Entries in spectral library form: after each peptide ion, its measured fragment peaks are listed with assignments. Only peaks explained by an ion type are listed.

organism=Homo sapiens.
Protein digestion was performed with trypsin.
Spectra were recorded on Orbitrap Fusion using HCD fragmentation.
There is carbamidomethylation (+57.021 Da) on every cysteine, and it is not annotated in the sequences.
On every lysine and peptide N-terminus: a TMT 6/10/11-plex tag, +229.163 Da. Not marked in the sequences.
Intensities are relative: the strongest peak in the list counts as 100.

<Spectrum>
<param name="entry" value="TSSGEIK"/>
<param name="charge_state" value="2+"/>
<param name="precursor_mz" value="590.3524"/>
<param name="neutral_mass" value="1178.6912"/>
<moz>230.1697 303.2222 331.2164 376.2753 390.2552 418.2492 477.2867 489.3552 505.2818 562.2999 581.3453 618.4052 663.3505 673.3275 675.4208 691.3458 762.4558 776.4355 804.4303 849.4888</moz>
<rel>100 8 15 36 4 7 4 16 6 6 9 5 10 4 8 29 9 4 14 16</rel>
<ion>"cleaved tag" "a1" "b1" "y1" "a2" "b2" "a3" "y2" "b3" "b4" "parent-H2O++" "y3" "a5" "b5-H2O" "y4" "b5" "y5" "a6" "b6" "y6"</ion>
</Spectrum>
ID confidence: firm

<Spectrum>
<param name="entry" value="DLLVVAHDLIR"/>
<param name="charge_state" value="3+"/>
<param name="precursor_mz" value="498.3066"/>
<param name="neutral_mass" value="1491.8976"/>
<moz>175.1192 230.1691 327.1898 345.1961 362.7079 401.2867 430.2851 458.2832 516.3118 543.3744 571.3639 653.3712 670.4324 724.4094 769.4979 823.4786</moz>
<rel>20 18 40 29 12 29 19 55 39 11 100 28 63 35 15 21</rel>
<ion>"y1" "cleaved tag" "y5++" "b1" "y6++" "y3" "a2" "b2" "y4" "a3" "b3" "y5" "b4" "y6" "b5" "y7"</ion>
</Spectrum>
ID confidence: firm

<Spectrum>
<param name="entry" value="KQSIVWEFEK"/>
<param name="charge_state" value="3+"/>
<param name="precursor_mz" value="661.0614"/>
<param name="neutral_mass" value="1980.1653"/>
<moz>120.0804 159.0911 230.1695 358.2439 376.2749 401.7628 458.3080 505.3153 507.8372 600.8744 652.3862 665.4017 763.4146 781.4271 802.5189 887.6013 915.6006 967.5110 1014.6663 1066.5656</moz>
<rel>26 17 100 10 63 46 40 19 35 8 33 13 8 23 9 7 10 23 8 13</rel>
<ion>"imm. F" "imm. W" "cleaved tag" "b2++" "y1" "b3++" "b4++" "y2" "b5++" "b6++" "y3" "b7++" "y4-H2O" "y4" "b3" "a4" "b4" "y5" "b5" "y6"</ion>
</Spectrum>
ID confidence: firm

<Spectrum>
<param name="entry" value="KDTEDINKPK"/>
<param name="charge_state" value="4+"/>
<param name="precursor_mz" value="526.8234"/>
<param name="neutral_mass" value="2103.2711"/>
<moz>230.1693 351.7297 376.2769 464.3014 466.7760 472.8130 473.3275 522.3206 522.5658 522.8151 524.2894 529.3568 544.6566 580.8330 586.8707 637.8535 701.9203 702.4196 759.4311 816.4684 1047.5713</moz>
<rel>97 71 28 9 11 14 100 16 10 8 88 35 11 8 12 11 21 24 8 7 24</rel>
<ion>"cleaved tag" "b2++" "y1" "y4-NH3++" "b4++" "y4++" "y2" "parent-H2O++++" "parent-NH3++++" "parent-NH3++++ isotope" "b5++" "y5++" "b8+++" "b6++" "y6++" "b7++" "y8++" "y8++ isotope" "y9++" "b8++" "b5"</ion>
</Spectrum>
ID confidence: firm

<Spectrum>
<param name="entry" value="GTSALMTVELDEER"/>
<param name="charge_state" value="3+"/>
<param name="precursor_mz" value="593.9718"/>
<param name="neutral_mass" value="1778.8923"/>
<moz>158.0921 173.1281 175.1184 183.1112 201.1227 229.1181 230.1693 245.0760 304.1602 388.2392 433.2017 475.2691 518.3115 528.2985 546.3064 548.2280 631.3961 659.3900 661.3065 772.3417 873.4665 889.4244 891.4761 990.4692</moz>
<rel>9 24 34 5 13 9 43 8 23 5 27 23 26 6 100 17 19 90 28 10 18 20 10 17</rel>
<ion>"y1-NH3" "int. TV-CO" "y1" "int. TV-H2O" "int. TV" "int. VE" "cleaved tag" "int. DE" "y2" "b2" "y3" "b3" "a4" "b4-H2O" "b4" "y4" "a5" "b5" "y5" "y6-H2O" "b7-H2O" "y7" "b7" "y8"</ion>
</Spectrum>
ID confidence: firm